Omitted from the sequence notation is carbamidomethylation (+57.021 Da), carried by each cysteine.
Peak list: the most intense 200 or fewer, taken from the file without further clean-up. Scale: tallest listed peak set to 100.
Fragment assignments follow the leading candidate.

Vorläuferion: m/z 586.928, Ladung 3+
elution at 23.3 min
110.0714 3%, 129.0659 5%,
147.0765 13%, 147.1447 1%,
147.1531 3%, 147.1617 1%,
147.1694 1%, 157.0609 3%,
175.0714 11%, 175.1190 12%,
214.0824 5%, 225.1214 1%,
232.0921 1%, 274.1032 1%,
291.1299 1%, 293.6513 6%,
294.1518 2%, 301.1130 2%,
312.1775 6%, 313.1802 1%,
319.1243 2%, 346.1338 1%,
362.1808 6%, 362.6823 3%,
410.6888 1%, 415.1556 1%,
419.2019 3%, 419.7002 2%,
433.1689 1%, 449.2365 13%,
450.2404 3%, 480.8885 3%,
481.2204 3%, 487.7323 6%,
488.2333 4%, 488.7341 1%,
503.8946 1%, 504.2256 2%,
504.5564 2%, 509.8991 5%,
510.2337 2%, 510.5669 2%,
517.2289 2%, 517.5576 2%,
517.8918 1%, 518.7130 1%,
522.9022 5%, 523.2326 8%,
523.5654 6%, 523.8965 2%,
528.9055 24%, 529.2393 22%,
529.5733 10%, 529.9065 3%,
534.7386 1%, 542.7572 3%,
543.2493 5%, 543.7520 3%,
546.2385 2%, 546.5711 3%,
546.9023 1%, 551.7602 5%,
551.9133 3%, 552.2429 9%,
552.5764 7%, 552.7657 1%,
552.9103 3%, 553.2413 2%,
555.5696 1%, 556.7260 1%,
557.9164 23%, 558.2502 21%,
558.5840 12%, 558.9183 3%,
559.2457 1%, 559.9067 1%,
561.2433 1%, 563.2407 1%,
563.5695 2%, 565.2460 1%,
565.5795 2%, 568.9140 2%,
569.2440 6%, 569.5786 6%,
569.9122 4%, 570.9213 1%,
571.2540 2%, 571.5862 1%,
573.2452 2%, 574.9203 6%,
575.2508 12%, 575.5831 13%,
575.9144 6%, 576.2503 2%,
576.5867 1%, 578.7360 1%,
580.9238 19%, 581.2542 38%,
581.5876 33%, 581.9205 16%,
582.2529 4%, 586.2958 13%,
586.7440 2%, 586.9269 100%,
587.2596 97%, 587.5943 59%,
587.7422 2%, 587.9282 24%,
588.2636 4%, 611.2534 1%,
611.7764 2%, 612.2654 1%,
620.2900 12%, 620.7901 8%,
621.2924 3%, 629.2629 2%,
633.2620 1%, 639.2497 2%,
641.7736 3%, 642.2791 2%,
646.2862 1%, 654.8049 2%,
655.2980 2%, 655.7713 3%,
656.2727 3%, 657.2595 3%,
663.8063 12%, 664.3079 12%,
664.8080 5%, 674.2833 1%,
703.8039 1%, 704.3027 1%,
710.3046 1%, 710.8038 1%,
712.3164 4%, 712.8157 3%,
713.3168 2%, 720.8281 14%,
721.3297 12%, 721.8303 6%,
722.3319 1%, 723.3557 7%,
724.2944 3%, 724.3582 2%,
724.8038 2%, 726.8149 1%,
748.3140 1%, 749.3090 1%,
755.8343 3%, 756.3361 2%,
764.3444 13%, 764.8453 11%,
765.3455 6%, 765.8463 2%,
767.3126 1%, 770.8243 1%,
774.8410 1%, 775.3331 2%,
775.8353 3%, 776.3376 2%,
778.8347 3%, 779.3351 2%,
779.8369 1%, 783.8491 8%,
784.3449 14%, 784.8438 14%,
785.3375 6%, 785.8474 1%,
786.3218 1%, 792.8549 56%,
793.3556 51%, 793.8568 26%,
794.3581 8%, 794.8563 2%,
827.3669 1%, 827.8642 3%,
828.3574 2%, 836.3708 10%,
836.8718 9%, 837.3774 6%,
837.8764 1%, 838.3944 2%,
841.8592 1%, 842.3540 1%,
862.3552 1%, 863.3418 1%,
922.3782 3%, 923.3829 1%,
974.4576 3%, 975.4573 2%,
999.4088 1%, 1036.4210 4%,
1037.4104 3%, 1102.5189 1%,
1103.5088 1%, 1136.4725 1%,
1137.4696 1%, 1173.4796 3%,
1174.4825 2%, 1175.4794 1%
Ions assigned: immonium H = 110.07; a(2) = 147.08; b(2)-H2O = 157.06; b(2) = 175.07; y(1) = 175.12; b(3)-H2O = 214.08; y(3)(2+) = 225.12; b(3) = 232.09; a(4) = 291.13; y(4)(2+) = 293.65; y(4)(2+) iso1 = 294.15; b(4)-H2O = 301.11; y(2) = 312.18; y(2) iso1 = 313.18; b(4) = 319.12; internal SGSN = 346.13; y(5)(2+) = 362.18; y(5)(2+) iso1 = 362.68; y(6)-NH3(2+) = 410.69; b(5)-H2O = 415.16; y(6)(2+) = 419.20; y(6)(2+) iso1 = 419.70; b(5) = 433.17; y(3) = 449.24; y(3) iso1 = 450.24; y(7)(2+) = 487.73; y(7)(2+) iso1 = 488.23; y(7)(2+) iso2 = 488.73; y(12)(3+) = 509.90; y(12)(3+) iso1 = 510.23; y(12)(3+) iso2 = 510.57; internal HQHN = 517.23; b(10)(2+) = 518.71; y(13)(3+) = 528.91; y(13)(3+) iso1 = 529.24; y(13)(3+) iso2 = 529.57; y(13)(3+) iso3 = 529.91; y(8)-NH3(2+) = 543.25; y(8)-NH3(2+) iso1 = 543.75; y(8)(2+) = 551.76; y(14)(3+) = 557.92; y(14)(3+) iso1 = 558.25; y(14)(3+) iso2 = 558.58; y(14)(3+) iso3 = 558.92; p-H2O(3+) = 580.92; p-NH3(3+) = 581.25; p-NH3(3+) iso1 = 581.59; p-NH3(3+) iso2 = 581.92; p-NH3(3+) iso3 = 582.25; p(3+) = 586.93; p(3+) iso1 = 587.26; p(3+) iso2 = 587.59; p(3+) iso3 = 587.93; y(9)-NH3(2+) = 611.78; y(9)(2+) = 620.29; y(9)(2+) iso1 = 620.79; y(9)(2+) iso2 = 621.29; a(7) = 629.26; b(7)-H2O = 639.25; y(10)-H2O(2+) = 654.80; y(10)-NH3(2+) = 655.30; b(12)(2+) = 655.77; b(12)(2+) iso1 = 656.27; b(7) = 657.26; y(10)(2+) = 663.81; y(10)(2+) iso1 = 664.31; y(10)(2+) iso2 = 664.81; y(11)-NH3(2+) = 712.32; y(11)-NH3(2+) iso1 = 712.82; y(11)-NH3(2+) iso2 = 713.32; y(11)(2+) = 720.83; y(11)(2+) iso1 = 721.33; y(11)(2+) iso2 = 721.83; y(11)(2+) iso3 = 722.33; y(5) = 723.36; b(13)(2+) = 724.29; y(5) iso1 = 724.36; y(12)-NH3(2+) = 755.83; y(12)-NH3(2+) iso1 = 756.34; y(12)(2+) = 764.34; y(12)(2+) iso1 = 764.85; y(12)(2+) iso2 = 765.35; y(12)(2+) iso3 = 765.85; b(8)-H2O = 767.31; y(13)-H2O(2+) = 783.85; y(13)-NH3(2+) = 784.34; y(13)-NH3(2+) iso1 = 784.84; y(13)(2+) = 792.85; y(13)(2+) iso1 = 793.36; y(13)(2+) iso2 = 793.86; y(13)(2+) iso3 = 794.36; y(14)-H2O(2+) = 827.37; y(14)-NH3(2+) = 827.86; y(14)(2+) = 836.37; y(14)(2+) iso1 = 836.87; y(14)(2+) iso2 = 837.38; y(14)(2+) iso3 = 837.88; b(9) = 922.38; b(9) iso1 = 923.38; y(7) = 974.46; y(7) iso1 = 975.46; b(10) = 1036.42; y(8) = 1102.52; b(11) = 1173.48; b(11) iso1 = 1174.48; b(11) iso2 = 1175.48
Match: SSGSNSHQHNHHHHR
ID confidence: 99%
Monoisotopic mass: 1757.7592 Da
Explained intensity: 81%
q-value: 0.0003

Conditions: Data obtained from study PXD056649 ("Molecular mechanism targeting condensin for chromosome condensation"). The specimen is from Saccharomyces cerevisiae. Peptides were produced with trypsin as the protease. MS used: Orbitrap Fusion Lumos.